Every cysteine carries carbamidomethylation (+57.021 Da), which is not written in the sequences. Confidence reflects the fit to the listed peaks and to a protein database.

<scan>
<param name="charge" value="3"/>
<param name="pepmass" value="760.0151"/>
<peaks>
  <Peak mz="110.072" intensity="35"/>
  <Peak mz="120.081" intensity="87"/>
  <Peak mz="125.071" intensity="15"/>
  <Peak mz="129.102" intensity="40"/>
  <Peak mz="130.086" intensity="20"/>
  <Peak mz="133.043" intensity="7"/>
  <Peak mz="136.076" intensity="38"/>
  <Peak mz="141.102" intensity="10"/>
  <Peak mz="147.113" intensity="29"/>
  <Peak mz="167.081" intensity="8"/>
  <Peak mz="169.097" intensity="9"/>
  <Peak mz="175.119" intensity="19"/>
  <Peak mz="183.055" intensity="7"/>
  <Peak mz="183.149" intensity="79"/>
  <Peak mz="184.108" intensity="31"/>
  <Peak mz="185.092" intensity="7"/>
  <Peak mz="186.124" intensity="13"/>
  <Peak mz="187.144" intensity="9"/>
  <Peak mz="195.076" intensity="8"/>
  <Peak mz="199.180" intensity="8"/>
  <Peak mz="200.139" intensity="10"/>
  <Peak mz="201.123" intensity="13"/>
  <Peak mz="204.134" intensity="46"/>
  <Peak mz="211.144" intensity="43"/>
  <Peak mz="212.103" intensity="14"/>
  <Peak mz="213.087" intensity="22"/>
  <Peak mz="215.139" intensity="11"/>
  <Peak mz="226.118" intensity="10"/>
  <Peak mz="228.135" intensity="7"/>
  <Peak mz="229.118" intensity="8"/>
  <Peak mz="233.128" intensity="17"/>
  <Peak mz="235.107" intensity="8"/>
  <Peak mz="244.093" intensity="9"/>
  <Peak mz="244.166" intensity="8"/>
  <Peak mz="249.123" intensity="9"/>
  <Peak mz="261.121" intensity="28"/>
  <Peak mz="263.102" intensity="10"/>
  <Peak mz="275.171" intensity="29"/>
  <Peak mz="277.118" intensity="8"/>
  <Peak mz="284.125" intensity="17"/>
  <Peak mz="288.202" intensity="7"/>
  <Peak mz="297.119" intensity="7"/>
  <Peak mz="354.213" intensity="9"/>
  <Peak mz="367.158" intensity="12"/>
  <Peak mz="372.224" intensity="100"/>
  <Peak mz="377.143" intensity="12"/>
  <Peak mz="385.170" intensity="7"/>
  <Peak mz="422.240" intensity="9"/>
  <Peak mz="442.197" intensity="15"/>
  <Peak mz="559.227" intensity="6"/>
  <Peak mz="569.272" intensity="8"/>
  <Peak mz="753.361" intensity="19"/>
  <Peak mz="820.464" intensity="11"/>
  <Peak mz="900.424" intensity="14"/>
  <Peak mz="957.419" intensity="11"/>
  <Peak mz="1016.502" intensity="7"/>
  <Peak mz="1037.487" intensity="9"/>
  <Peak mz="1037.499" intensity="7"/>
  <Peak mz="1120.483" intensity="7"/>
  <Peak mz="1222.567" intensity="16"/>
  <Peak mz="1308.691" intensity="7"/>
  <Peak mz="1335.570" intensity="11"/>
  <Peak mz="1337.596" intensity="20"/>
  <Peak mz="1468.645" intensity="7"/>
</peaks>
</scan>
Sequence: NPPDATLTMDGQHFAEMFAGK, 0.99
Modified residues: none
Share of listed intensity explained: 41%
Cleavages seen: 11 of 20
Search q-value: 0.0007
Species: Spodoptera frugiperda
Observed mass: 2277.023 Da
Stretches of unproven order: N1-P2, P3-T8, G11-Q12, A15-M17
Fragment annotation: 147.113 (y1), 204.134 (y2), 275.171 (y3), 422.240 (y4), 753.361 (y7), 900.424 (y8), 1037.487 (y9), 1222.567 (y11), 1337.596 (y12), 1468.645 (y13), 212.103 (b2), 129.102 (y1-H2O), 130.086 (y1-NH3), 186.124 (y2-H2O), 195.076 (b2-NH3), 184.108 (a2), 284.125 (int PDA), 385.170 (int PDAT), 110.072 (Imm-H), 120.081 (Imm-F)

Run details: Organisms in this study: Spodoptera frugiperda and Trichoplusia ni. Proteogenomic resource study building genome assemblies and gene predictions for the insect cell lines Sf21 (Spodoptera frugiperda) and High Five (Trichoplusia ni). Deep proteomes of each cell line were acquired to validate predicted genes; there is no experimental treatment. Conditions of this sample: strain: Sf21; material: cells; extract: tryptic peptides, high pH reversed-phase prefractionated; method: MaxQuant Andromeda peak list, HCD FTMS. Proteins were digested with trypsin. Peaks come from MaxQuant's processed lists, in which most multiply charged fragments are given as 1+.